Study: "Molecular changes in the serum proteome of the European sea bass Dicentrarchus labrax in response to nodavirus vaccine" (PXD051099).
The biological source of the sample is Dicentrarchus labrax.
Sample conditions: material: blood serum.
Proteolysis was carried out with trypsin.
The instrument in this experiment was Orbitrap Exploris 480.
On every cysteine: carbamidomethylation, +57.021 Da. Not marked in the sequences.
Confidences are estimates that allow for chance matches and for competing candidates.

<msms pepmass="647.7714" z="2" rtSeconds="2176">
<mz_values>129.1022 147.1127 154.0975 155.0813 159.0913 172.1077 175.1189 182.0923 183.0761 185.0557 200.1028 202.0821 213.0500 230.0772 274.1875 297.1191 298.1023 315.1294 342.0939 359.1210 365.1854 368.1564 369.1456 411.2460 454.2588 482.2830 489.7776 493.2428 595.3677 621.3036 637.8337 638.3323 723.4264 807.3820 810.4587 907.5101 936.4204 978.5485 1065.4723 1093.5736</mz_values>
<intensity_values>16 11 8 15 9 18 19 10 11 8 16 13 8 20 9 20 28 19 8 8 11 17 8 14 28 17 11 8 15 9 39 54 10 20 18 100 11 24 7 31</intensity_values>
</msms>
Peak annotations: {"147.1127": "y(1)", "365.1854": "y(3)", "493.2428": "y(4)", "621.3036": "y(5)", "807.3820": "y(6)", "936.4204": "y(7)", "1065.4723": "y(8)", "230.0772": "b(2)", "359.1210": "b(3)", "129.1022": "y(1)-H2O", "213.0500": "b(2)-NH3", "342.0939": "b(3)-NH3", "202.0821": "a(2)", "159.0913": "immonium W"}
Putative IDs:
* DNEEWQQSMK (99%)
PTMs: none
Calculated mass: 1293.5296 Da
Precursor mass error: -1.0 ppm
Explained intensity: 22%
Order not shown by the fragments: D1-N2, S8-M9